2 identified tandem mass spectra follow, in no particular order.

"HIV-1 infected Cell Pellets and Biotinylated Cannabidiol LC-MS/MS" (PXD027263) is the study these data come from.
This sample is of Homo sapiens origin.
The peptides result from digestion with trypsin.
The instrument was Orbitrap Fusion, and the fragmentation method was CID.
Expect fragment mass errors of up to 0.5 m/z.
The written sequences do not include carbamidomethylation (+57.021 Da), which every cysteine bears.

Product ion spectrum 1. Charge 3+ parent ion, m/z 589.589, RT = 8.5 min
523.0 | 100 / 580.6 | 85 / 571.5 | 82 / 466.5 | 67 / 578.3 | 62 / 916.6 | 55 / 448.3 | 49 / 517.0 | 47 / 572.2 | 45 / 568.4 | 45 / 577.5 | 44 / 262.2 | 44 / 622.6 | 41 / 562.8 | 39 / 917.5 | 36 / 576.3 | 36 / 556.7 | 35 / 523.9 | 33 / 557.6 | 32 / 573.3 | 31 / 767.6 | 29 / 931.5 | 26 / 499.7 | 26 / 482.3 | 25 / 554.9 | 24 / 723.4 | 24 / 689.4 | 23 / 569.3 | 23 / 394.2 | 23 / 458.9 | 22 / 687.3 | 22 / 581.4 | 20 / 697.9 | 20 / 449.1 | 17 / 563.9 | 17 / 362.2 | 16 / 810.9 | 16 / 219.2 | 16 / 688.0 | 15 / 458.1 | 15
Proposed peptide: HSAGELQQM(+15.99)M(+15.99)VECSK
Probability correct: 0.99
Fragment ions: 394.2 y3 | 622.6 y5 | 916.6 y7 | 458.9 y7++ | 523.0 y8++ | 482.3 b5 | 723.4 b7 | 362.2 b7++ | 499.7 b9++ | 687.3 b12++ | 767.6 b13++ | 810.9 b14++ | 917.5 y7 M+1

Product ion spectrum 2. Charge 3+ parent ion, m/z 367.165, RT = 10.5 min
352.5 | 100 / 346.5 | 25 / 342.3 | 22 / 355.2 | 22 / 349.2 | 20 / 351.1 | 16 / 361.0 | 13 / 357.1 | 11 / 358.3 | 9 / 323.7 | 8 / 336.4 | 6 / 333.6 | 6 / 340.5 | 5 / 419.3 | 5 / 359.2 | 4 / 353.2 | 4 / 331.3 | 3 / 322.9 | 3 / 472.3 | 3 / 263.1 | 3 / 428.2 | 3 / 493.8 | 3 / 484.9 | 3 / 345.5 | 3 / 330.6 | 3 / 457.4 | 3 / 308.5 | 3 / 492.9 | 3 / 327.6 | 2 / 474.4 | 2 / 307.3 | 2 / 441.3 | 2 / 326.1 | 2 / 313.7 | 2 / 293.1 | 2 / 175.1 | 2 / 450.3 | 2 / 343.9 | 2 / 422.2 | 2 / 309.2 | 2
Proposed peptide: SSSM(+15.99)ADRSSR
Probability correct: 0.90
Fragment ions: 349.2 y3 | 346.5 y6++